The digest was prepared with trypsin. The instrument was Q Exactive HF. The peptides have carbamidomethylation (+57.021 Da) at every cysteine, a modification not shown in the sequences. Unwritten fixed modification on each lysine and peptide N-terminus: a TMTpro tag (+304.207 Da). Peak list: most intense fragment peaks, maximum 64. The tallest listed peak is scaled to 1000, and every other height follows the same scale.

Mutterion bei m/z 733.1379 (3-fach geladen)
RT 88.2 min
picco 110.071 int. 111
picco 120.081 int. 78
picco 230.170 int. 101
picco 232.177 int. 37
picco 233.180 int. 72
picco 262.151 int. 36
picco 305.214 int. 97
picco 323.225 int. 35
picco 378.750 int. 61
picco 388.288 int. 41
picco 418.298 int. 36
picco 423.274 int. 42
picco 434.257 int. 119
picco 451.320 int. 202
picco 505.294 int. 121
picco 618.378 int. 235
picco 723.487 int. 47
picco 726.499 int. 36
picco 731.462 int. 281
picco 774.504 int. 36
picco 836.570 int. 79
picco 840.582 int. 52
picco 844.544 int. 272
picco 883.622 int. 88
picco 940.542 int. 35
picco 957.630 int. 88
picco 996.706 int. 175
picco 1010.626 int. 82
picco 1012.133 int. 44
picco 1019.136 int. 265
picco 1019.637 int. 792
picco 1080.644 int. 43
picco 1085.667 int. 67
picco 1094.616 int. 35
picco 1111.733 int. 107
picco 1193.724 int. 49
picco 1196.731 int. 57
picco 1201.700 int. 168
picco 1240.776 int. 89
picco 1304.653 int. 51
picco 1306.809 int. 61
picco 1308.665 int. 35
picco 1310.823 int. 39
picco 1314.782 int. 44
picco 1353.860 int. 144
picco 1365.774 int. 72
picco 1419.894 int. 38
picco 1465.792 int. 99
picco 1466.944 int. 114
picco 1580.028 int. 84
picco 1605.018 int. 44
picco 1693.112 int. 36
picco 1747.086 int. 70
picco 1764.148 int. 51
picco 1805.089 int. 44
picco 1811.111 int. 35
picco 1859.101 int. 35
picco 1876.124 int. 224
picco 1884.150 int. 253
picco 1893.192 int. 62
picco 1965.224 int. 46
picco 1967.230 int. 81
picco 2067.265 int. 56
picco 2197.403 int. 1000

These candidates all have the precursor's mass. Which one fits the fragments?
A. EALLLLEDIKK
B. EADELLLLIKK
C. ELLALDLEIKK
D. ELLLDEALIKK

Answer: A, EALLLLEDIKK. b and y ions matched in the spectrum: 19 for A, 10 for B, 12 for C and 8 for D.

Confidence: near certain, 99%
Peaks accounted for: 451.32: y1 +K, 883.62: y2 +K, 996.71: y3 +I, 1111.73: y4 +D, 1240.78: y5 +E, 1353.86: y6 +L, 1466.94: y7 +L, 1580.03: y8 +L, 1693.11: y9 +L, 1764.15: y10 +A, 434.26: b1 +E, 505.29: b2 +A, 618.38: b3 +L, 731.46: b4 +L, 844.54: b5 +L, 957.63: b6 +L, 1201.70: b8 +ED, 1314.78: b9 +I, 1747.09: b10 +K, 2197.40: precursor, 305.21: cleaved tag